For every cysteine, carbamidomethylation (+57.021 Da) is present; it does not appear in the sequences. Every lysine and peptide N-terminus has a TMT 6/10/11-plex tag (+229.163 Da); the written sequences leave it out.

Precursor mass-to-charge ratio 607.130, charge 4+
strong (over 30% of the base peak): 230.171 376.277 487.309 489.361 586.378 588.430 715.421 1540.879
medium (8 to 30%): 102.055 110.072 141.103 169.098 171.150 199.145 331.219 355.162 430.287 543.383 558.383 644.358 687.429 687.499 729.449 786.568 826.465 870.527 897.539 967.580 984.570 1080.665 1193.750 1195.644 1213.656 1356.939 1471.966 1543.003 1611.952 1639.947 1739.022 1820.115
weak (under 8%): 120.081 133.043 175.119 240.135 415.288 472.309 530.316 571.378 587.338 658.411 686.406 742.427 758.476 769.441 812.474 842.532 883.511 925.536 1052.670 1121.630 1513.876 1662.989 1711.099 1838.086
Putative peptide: TVGVEPAADGKGVVVVIK, 99%
Modifications: only the fixed ones | Formula: C102[13C]12H196N23[15N]3O30 | Explained intensity: 74% | Cleavages seen: 16 of 17 | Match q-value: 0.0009 | Neutral mass: 2424.491 Da
Identified fragments:
715.421 b5
489.361 y2
376.277 y1
586.378 b4
487.309 b3
230.171 intact tag
588.430 y3
1540.879 b12
1639.947 b13
687.499 y4
1739.022 b14
1356.939 y9
558.383 a4
169.098 int(PA)
102.055 immonium E
786.568 y5
331.219 b1
687.429 a5
1611.952 a13
171.150 int(VV-CO)
141.103 int(PA-CO)
430.287 b2
355.162 int(PAAD)
1471.966 y10
1543.003 y11
199.145 int(VV)
769.441 int(PAADGK)
1711.099 y13
587.338 int(DGKG)
472.309 int(GKG)
240.135 int(PAA)
571.378 int(GKGV)
812.474 b6
1838.086 b15
530.316 int(DGK)
742.427 b11 2+
883.511 b7
415.288 int(GK)

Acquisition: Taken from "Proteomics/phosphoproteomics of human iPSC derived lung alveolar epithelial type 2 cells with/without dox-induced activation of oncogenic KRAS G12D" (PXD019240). Sample from Homo sapiens. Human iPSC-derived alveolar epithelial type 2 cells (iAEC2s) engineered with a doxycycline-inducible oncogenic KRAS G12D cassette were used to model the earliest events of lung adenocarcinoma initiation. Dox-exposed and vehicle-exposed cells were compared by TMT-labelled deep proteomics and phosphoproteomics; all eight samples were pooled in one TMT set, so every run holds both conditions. Sample details: strain: iPSC line with NKX2-1 GFP and SFTPC tdTomato reporters; material: iPSC-derived alveolar epithelial type 2 cells; genotype: doxycycline-inducible KRAS G12D in AAVS1; extract: whole proteome; tmt mix: doxycycline vs vehicle. The sample was digested using trypsin. Acquired on Q Exactive HF-X. Note that fragments of known charge are reported as if singly charged.